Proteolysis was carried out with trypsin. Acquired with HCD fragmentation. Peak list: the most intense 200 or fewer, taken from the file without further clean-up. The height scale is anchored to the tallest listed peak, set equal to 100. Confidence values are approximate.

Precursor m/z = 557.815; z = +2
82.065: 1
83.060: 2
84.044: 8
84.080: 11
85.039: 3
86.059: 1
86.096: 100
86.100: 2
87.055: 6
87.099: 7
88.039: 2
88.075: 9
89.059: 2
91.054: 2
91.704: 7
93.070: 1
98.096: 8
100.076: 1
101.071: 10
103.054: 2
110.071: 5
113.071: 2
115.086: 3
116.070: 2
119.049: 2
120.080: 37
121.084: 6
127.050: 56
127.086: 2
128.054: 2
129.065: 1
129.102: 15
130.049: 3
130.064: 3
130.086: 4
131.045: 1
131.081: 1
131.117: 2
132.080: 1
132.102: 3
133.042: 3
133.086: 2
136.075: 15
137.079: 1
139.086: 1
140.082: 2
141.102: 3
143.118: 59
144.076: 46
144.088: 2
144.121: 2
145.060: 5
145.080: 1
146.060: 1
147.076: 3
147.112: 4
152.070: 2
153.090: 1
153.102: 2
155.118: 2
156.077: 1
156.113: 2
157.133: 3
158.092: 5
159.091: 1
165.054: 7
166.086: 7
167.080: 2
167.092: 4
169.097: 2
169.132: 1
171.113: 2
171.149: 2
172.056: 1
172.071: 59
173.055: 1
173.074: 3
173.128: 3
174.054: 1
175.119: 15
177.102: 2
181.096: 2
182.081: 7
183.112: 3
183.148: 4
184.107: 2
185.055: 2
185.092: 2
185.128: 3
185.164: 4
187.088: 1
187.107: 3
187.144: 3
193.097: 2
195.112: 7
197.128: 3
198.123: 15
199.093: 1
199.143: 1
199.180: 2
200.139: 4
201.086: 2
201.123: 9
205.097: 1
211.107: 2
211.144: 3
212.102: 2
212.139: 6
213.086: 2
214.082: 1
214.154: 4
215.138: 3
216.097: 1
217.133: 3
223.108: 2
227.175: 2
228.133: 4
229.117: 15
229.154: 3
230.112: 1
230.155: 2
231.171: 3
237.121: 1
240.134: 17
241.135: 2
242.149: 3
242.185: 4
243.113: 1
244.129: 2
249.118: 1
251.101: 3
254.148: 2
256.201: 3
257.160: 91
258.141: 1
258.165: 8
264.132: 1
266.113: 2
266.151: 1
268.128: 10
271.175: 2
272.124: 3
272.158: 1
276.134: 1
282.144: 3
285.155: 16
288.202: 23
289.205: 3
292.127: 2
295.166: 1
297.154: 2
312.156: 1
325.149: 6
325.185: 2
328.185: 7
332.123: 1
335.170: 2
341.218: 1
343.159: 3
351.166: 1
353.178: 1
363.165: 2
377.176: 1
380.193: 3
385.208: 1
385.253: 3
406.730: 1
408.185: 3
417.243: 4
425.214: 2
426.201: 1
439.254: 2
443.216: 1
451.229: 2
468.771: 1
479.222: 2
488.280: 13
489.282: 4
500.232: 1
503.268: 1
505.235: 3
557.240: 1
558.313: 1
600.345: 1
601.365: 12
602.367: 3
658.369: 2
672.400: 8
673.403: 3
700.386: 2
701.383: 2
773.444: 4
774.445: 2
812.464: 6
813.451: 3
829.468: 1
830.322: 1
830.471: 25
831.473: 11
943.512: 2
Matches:
* [+57.0215]-NLGTALAELR, more likely than not, 75%
Peak annotations:
m/z 84.044: immonium E-H2O
m/z 86.096: immonium L/I
m/z 87.055: immonium N
m/z 87.099: immonium L/I 13C
m/z 143.118: int. LG-CO
m/z 144.076: a1
m/z 144.121: int. LG-CO 13C
m/z 157.133: int. AL-CO
m/z 158.092: y1-NH3
m/z 171.113: int. LG
m/z 172.071: b1
m/z 173.074: b1 13C
m/z 175.119: y1
m/z 185.128: int. AL
m/z 201.086: int. AE
m/z 212.102: int. GTA-H2O
m/z 230.112: int. GTA
m/z 254.148: int. LGT-H2O
m/z 257.160: a2
m/z 258.165: a2 13C
m/z 268.128: b2-NH3
m/z 271.175: y2-NH3
m/z 272.158: int. LGT
m/z 285.155: b2
m/z 288.202: y2
m/z 289.205: y2 13C
m/z 325.149: b3-NH3
m/z 385.208: int. ALAE
m/z 406.730: y8-H2O++
m/z 417.243: y3
m/z 425.214: b4-H2O
m/z 426.201: b4-NH3
m/z 488.280: y4
m/z 489.282: y4 13C
m/z 601.365: y5
m/z 602.367: y5 13C
m/z 672.400: y6
m/z 673.403: y6 13C
m/z 773.444: y7
m/z 774.445: y7 13C
m/z 812.464: y8-H2O
m/z 813.451: y8-NH3
m/z 830.471: y8
m/z 831.473: y8 13C